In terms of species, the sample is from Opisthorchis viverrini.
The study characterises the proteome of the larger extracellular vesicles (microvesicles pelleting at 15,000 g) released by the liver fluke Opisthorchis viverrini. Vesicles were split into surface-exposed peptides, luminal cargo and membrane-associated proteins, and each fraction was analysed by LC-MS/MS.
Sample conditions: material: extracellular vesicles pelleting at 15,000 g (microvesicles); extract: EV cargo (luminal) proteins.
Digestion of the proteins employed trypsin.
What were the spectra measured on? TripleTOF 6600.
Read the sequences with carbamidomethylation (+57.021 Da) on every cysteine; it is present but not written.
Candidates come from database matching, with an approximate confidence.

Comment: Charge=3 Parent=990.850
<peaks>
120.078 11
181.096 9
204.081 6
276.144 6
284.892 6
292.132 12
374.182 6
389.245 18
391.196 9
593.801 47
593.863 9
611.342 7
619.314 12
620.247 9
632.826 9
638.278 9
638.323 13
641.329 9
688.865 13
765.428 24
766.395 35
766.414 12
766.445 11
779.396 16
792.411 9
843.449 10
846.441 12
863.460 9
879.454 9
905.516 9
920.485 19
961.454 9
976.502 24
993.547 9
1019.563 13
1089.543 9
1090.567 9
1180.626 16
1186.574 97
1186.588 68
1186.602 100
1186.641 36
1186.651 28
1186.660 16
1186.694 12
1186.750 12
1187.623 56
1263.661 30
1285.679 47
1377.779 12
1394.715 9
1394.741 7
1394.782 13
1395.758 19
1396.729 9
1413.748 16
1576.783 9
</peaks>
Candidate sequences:
- KSGAQFFPIGFTLYQVPQDQESLLTR, 90%
Modified residues: none
Calculated mass: 2969.5287 Da
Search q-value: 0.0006
Order taken from the database: K1-F6, P8-I9, G10-F11, Q18-L23, L24-R26
Explained peaks: 389.25: y3, 1089.54: y9, 1186.60: y10, 593.80: y10^2, 1285.68: y11, 1413.75: y12, 1576.78: y13, 619.31: b6, 766.40: b7, 976.50: b9, 1180.63: b11, 641.33: b12^2, 1394.74: b13, 779.40: b14^2, 843.45: b15^2, 1396.73: y12-17, 1263.66: b12-18, 632.83: b12-17^2, 688.87: b13-18^2, 391.20: internal YQV, 120.08: immonium F